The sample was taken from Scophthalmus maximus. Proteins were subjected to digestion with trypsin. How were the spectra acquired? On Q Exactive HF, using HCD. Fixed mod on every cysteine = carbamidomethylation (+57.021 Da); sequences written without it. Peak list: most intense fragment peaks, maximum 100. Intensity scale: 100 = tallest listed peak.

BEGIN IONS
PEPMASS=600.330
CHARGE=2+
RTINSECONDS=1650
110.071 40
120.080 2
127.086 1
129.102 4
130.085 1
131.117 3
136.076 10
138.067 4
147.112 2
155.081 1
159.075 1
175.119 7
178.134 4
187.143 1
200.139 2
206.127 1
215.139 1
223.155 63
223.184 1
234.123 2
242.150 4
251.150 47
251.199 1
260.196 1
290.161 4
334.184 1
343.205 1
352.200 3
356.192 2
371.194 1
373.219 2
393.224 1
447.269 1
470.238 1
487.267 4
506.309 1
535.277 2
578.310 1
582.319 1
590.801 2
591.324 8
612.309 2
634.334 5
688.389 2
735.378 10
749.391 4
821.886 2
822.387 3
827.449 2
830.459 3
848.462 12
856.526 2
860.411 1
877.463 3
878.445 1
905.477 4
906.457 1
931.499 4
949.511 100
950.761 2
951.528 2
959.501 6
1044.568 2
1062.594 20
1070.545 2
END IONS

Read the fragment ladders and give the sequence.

Precursor record: m/z 600.330 | charge 2+ | neutral mass 1198.645 Da.

y-ion series, C-terminus onward, starting at 19.018 (water plus a proton):
y1 175.119: +156.101 = R
y3 373.219: +198.100 = perhaps P + T (order unknown)
y4 487.267: +114.048 = N
y5 634.334: +147.067 = F
y6 735.378: +101.044 = T
y7 848.462: +113.084 = L/I
y8 949.511: +101.049 = T
y9 1062.594: +113.083 = L/I
Between the last y ion and the whole peptide (MH+): 137.06 = H

Here is the b series, read from the N-terminus and starting from a proton (1.007):
b2 251.150: +250.143 = perhaps H + L/I (order unknown)
b3 352.200: +101.050 = T
b? 827.449: +475.249 = an unassigned stretch
Between the last b ion and the whole peptide (MH+ - H2O): 354.19 = an unassigned stretch

What the steps support is HLTLTFN(198.100 Da)R; they leave the rest open. I and L are not distinguished.

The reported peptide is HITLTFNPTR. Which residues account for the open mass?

The gap of 198.100 is PT, calculated 198.100.
Peptide mass: 1198.646 Da (calculated).

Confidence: 0.99
Fragment annotation:
imm(H) 110.07
imm(F) 120.08
y1 175.12
internal IT-CO 187.14
internal IT 215.14
a2 223.16
b2 251.15
b3-H2O 334.18
b3 352.20
y3-NH3 356.19
y3 373.22
b4-H2O 447.27
y4-NH3 470.24
y4 487.27
precursor-H2O^2 591.32
y5 634.33
y6 735.38
b7 827.45
y7-H2O 830.46
y7 848.46
y8-H2O 931.50
y8 949.51
y9 1062.59